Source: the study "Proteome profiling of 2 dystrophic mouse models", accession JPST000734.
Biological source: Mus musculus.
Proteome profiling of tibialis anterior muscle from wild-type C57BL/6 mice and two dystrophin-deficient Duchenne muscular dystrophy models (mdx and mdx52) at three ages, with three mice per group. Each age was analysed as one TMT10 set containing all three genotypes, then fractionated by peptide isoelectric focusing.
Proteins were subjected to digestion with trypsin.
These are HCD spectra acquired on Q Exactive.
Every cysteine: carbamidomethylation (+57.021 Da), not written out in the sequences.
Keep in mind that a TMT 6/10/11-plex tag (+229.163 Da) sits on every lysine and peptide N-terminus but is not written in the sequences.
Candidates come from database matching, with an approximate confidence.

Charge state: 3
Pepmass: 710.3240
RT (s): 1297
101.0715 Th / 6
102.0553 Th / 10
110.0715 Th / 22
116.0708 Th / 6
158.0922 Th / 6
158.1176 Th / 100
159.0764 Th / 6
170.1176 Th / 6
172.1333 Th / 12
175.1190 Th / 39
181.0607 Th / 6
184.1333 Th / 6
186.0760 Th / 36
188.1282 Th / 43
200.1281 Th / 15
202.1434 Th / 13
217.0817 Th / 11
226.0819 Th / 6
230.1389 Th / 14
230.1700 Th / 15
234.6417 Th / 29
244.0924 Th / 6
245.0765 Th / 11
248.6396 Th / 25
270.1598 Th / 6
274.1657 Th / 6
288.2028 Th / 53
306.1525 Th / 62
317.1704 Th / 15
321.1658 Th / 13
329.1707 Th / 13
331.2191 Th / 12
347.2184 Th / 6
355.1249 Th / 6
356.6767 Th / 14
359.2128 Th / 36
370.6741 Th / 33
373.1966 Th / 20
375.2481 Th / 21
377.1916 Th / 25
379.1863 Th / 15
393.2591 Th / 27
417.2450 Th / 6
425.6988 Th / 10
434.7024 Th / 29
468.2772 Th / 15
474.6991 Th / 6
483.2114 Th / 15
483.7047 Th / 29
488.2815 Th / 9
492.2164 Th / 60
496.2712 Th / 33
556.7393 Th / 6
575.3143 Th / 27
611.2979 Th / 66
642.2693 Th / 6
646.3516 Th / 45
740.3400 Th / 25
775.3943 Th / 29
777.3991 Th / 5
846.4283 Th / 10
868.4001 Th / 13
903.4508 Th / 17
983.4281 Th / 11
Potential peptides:
#1 EHDEQDENGAEASAELR: high, 99%
Modifications: only the fixed ones
Chemical formula: C82[13C]4H134N25[15N]O37
Calculated monoisotopic mass: 2127.9508 Da
Mass error: -0.3 ppm
Intensity explained: 62%
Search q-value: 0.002
From protein: Moesin (Msn, P26041)
Matched peaks: y1 (175.12) | y2 (288.20) | y3 (417.25) | y4 (488.28) | y5 (575.31) | y6 (646.35) | y7 (775.39) | y8 (846.43) | y9 (903.45) | b1 (359.21) | b2 (496.27) | b2²⁺ (248.64) | b3 (611.30) | b3²⁺ (306.15) | b4 (740.34) | b4²⁺ (370.67) | b5 (868.40) | b5²⁺ (434.70) | b6 (983.43) | b6²⁺ (492.22) | b7²⁺ (556.74) | b9²⁺ (642.27) | y1-NH3 (158.09) | b5-H2O²⁺ (425.70) | b6-H2O²⁺ (483.21) | b6-NH3²⁺ (483.70) | a1 (331.22) | a2 (468.28) | AS internal (159.08) | DE-CO internal (217.08) | QD internal (244.09) | DE internal (245.08) | Imm-Q (101.07) | Imm-E (102.06) | Imm-H (110.07) | tag ion (230.17)